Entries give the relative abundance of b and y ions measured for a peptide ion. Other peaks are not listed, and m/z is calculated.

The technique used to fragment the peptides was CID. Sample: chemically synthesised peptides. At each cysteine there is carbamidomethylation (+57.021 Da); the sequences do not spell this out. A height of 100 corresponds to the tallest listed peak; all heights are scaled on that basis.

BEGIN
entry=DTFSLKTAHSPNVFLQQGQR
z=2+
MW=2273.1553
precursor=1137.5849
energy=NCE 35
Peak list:
	360.199,1% [y3]
	364.150,2% [b3]
	451.182,2% [b4]
	488.258,3% [y4]
	564.266,3% [b5]
	593.299,1% [b11++]
	616.316,5% [y5]
	637.336,1% [y11++]
	650.320,1% [b12++]
	692.361,2% [b6]
	699.854,1% [b13++]
	705.865,1% [y12++]
	729.400,8% [y6]
	741.384,1% [y13++]
	791.908,1% [y14++]
	793.409,10% [b7]
	855.955,10% [y15++]
	864.446,9% [b8]
	876.469,21% [y7]
	893.960,1% [b16++]
	912.497,7% [y16++]
	956.013,8% [y17++]
	975.537,6% [y8]
	986.500,1% [b18++]
	1001.505,33% [b9]
	1029.548,4% [y18++]
	1050.529,2% [b19++]
	1080.071,37% [y19++]
	1088.537,34% [b10]
	1089.580,15% [y9]
	1185.590,1% [b11]
	1186.633,100% [y10]
	1273.665,88% [y11]
	1299.633,2% [b12]
	1398.701,8% [b13]
	1410.724,73% [y12]
	1481.761,39% [y13]
	1545.770,4% [b14]
	1582.808,44% [y14]
	1658.854,5% [b15]
	1710.903,7% [y15]
	1786.912,3% [b16]
	1823.988,1% [y16]
	1911.020,1% [y17]
	1914.971,2% [b17]
	1971.992,1% [b18]
END

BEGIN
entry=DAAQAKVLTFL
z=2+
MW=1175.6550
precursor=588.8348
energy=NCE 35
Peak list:
	187.071,5% [b2]
	258.108,12% [b3]
	279.170,49% [y2]
	380.218,42% [y3]
	386.167,14% [b4]
	396.255,1% [y7++]
	399.229,3% [b8++]
	449.753,7% [b9++]
	457.204,34% [b5]
	460.284,10% [y8++]
	493.302,12% [y4]
	495.803,19% [y9++]
	523.287,85% [b10++]
	531.321,2% [y10++]
	585.299,1% [b6]
	592.370,1% [y5]
	684.367,18% [b7]
	720.465,29% [y6]
	791.503,47% [y7]
	797.452,100% [b8]
	898.499,89% [b9]
	919.561,18% [y8]
	990.598,4% [y9]
	1045.568,18% [b10]
	1061.635,1% [y10]
END

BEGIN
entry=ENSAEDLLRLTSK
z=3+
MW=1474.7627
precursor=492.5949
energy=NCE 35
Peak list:
	147.113,1% [y1]
	168.100,1% [y3++]
	234.145,2% [y2]
	244.093,2% [b2]
	302.692,9% [y5++]
	331.125,1% [b3]
	335.193,5% [y3]
	359.235,10% [y6++]
	415.777,5% [y7++]
	448.277,7% [y4]
	473.290,57% [y8++]
	531.205,1% [b5]
	537.811,100% [y9++]
	573.330,36% [y10++]
	604.378,2% [y5]
	616.846,53% [y11++]
	646.231,2% [b6]
	665.336,2% [b12++]
	673.867,6% [y12++]
	717.462,1% [y6]
	759.316,1% [b7]
	830.546,1% [y7]
	872.400,1% [b8]
	945.573,1% [y8]
	1074.615,1% [y9]
END

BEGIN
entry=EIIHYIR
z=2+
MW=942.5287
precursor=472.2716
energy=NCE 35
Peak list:
	175.119,10% [y1]
	243.134,29% [b2]
	247.142,1% [b4++]
	288.203,18% [y2]
	294.666,51% [y4++]
	328.674,1% [b5++]
	351.208,100% [y5++]
	356.218,3% [b3]
	385.216,1% [b6++]
	407.750,14% [y6++]
	451.266,65% [y3]
	493.277,13% [b4]
	588.325,82% [y4]
	656.340,6% [b5]
	701.409,59% [y5]
	769.424,7% [b6]
	814.493,1% [y6]
END

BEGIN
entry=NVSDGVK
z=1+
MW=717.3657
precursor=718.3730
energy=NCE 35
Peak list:
	214.119,3% [b2]
	246.181,4% [y2]
	301.151,3% [b3]
	303.203,100% [y3]
	416.178,6% [b4]
	418.230,21% [y4]
	473.199,24% [b5]
	505.262,95% [y5]
	572.267,69% [b6]
	604.330,18% [y6]
END

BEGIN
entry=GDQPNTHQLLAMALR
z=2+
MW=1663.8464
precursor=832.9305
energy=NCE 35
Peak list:
	288.203,3% [y2]
	301.114,2% [b3]
	359.240,6% [y3]
	394.247,1% [y7++]
	398.167,2% [b4]
	439.691,1% [b8++]
	458.276,2% [y8++]
	490.281,10% [y4]
	496.233,1% [b9++]
	512.210,2% [b5]
	561.318,26% [y5]
	577.329,8% [y10++]
	588.294,4% [b11++]
	613.258,4% [b6]
	634.351,13% [y11++]
	674.402,25% [y6]
	682.877,100% [y12++]
	689.333,9% [b13++]
	745.875,3% [b14++]
	746.906,58% [y13++]
	750.317,11% [b7]
	787.486,24% [y7]
	804.420,24% [y14++]
	878.375,4% [b8]
	915.544,20% [y8]
	991.459,7% [b9]
	1052.603,16% [y9]
	1104.543,10% [b10]
	1153.651,6% [y10]
	1175.580,10% [b11]
	1267.694,3% [y11]
	1306.621,6% [b12]
	1364.747,12% [y12]
	1377.658,4% [b13]
	1490.742,6% [b14]
	1492.805,1% [y13]
END

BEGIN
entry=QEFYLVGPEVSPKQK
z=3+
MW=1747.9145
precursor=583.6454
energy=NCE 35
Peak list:
	202.137,1% [y3++]
	250.663,1% [y4++]
	258.108,4% [b2]
	275.171,2% [y2]
	294.179,2% [y5++]
	343.713,3% [y6++]
	403.266,1% [y3]
	405.177,2% [b3]
	408.235,1% [y7++]
	456.761,28% [y8++]
	485.272,100% [y9++]
	500.319,9% [y4]
	534.806,89% [y10++]
	568.240,1% [b4]
	587.351,6% [y5]
	591.348,16% [y11++]
	672.880,30% [y12++]
	681.324,1% [b5]
	686.420,8% [y6]
	737.882,1% [b13++]
	746.414,43% [y13++]
	780.393,1% [b6]
	801.912,5% [b14++]
	810.935,7% [y14++]
	815.462,3% [y7]
	837.414,1% [b7]
	912.515,4% [y8]
	934.467,1% [b8]
	969.536,6% [y9]
	1063.510,1% [b9]
	1068.605,1% [y10]
	1162.578,1% [b10]
	1181.689,1% [y11]
	1249.610,1% [b11]
	1346.663,1% [b12]
	1474.758,1% [b13]
END

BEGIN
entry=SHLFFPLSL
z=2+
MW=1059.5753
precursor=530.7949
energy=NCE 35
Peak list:
	219.134,37% [y2]
	225.098,1% [b2]
	243.129,1% [b4++]
	332.218,1% [y3]
	338.182,2% [b3]
	365.190,7% [b6++]
	421.732,8% [b7++]
	429.271,65% [y4]
	465.248,100% [b8++]
	485.251,12% [b4]
	487.279,2% [y8++]
	576.339,10% [y5]
	632.319,66% [b5]
	723.408,1% [y6]
	729.372,2% [b6]
	836.492,1% [y7]
	842.456,73% [b7]
	929.488,21% [b8]
	973.551,1% [y8]
END

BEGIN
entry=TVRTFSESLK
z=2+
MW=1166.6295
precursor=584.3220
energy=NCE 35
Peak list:
	201.123,2% [b2]
	260.197,9% [y2]
	282.155,1% [y5++]
	303.174,1% [b5++]
	346.690,1% [b6++]
	347.229,39% [y3]
	355.690,1% [y6++]
	357.224,7% [b3]
	406.213,1% [y7++]
	411.211,2% [b7++]
	454.727,6% [b8++]
	458.272,4% [b4]
	476.271,10% [y4]
	484.264,8% [y8++]
	511.269,11% [b9++]
	563.304,31% [y5]
	605.341,8% [b5]
	692.373,9% [b6]
	710.372,6% [y6]
	811.420,17% [y7]
	821.415,76% [b7]
	908.447,57% [b8]
	967.521,4% [y8]
	1021.531,100% [b9]
	1066.589,1% [y9]
END